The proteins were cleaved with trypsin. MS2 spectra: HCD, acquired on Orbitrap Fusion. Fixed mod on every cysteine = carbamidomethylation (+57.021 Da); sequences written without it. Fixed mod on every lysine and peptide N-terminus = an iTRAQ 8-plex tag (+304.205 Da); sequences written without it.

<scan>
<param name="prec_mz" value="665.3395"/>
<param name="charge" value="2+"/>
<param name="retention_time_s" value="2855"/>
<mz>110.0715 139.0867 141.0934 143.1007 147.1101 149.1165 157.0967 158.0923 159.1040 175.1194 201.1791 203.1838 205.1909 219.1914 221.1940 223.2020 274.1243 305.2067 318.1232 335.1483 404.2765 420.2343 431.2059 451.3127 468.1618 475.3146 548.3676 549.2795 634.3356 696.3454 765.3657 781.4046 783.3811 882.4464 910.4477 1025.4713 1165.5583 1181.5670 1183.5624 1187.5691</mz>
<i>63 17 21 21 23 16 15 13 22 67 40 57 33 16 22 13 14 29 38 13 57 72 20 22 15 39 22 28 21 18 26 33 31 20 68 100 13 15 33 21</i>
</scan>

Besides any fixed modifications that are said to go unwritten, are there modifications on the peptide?
No, none to report.

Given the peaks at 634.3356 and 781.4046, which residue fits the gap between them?
Here the gap is 147.0690, a match for phenylalanine (F) with its residue mass of 147.0684.

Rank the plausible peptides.
DEFSVLCR
Match probability: 99%
Runners-up: nothing close

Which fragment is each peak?
mz,ion
158.0923,y(1)-NH3+
175.1194,y(1)+
318.1232,y(2)-NH3+
335.1483,y(2)+
420.2343,b(1)+
431.2059,y(3)-NH3+
549.2795,b(2)+
634.3356,y(5)+
696.3454,b(3)+
765.3657,b(4)-H2O+
781.4046,y(6)+
783.3811,b(4)+
882.4464,b(5)+
910.4477,y(7)+

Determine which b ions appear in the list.
b1, b2, b3, b4 and b5.

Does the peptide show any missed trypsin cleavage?
Missed sites: 0.

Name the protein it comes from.
Ryanodine receptor 1 (RYR1, P16960), residues 3397 to 3404; the same sequence is also encoded elsewhere (other genes: 12).

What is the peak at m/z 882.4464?
The annotation at m/z 882.4464 is b(5)+, which stands for the first 5 residues (DEFSV), charge 1+.